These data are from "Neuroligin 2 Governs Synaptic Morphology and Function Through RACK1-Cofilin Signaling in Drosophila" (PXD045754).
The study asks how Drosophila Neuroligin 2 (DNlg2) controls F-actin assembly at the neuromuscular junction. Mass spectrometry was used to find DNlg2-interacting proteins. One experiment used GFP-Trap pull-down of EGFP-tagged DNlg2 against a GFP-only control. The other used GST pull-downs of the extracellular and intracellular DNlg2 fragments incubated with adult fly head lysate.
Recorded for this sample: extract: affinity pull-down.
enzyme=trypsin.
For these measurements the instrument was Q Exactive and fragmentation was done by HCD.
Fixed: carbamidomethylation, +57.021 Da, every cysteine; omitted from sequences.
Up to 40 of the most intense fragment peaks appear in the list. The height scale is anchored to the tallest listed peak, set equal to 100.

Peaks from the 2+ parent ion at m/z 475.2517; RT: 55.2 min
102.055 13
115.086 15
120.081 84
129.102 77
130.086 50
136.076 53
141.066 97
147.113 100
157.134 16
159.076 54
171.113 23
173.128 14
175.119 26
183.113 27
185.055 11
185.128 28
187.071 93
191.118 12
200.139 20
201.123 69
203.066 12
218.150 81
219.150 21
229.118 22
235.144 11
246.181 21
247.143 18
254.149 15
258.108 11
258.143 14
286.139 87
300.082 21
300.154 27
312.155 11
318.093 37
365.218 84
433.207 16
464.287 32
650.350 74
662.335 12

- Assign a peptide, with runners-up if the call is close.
  ADIGEVFAK (firm, 99%)

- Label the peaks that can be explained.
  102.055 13 E immonium
115.086 15 ?
120.081 84 F immonium
129.102 77 y1-H2O
130.086 50 y1-NH3
136.076 53 ?
141.066 97 ?
147.113 100 y1
157.134 16 ?
159.076 54 a2
171.113 23 int. IG
173.128 14 ?
175.119 26 ?
183.113 27 ?
185.055 11 ?
185.128 28 ?
187.071 93 b2
191.118 12 ?
200.139 20 y2-H2O
201.123 69 y2-NH3
203.066 12 ?
218.150 81 y2
219.150 21 int. VF-CO
229.118 22 int. DI
235.144 11 ?
246.181 21 ?
247.143 18 int. VF
254.149 15 ?
258.108 11 ?
258.143 14 ?
286.139 87 int. DIG
300.082 21 ?
300.154 27 b3
312.155 11 ?
318.093 37 ?
365.218 84 y3
433.207 16 int. GEVF
464.287 32 y4
650.350 74 y6
662.335 12 ?

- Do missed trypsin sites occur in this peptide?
  Missed cleavages: none.

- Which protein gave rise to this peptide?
  Glutathione peroxidase (CG12013, Q86NS7), residues 167 to 175; number of other genes with the same peptide: 1.

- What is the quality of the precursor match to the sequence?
  Error in ppm: -2.9 (calculated m/z 475.2531).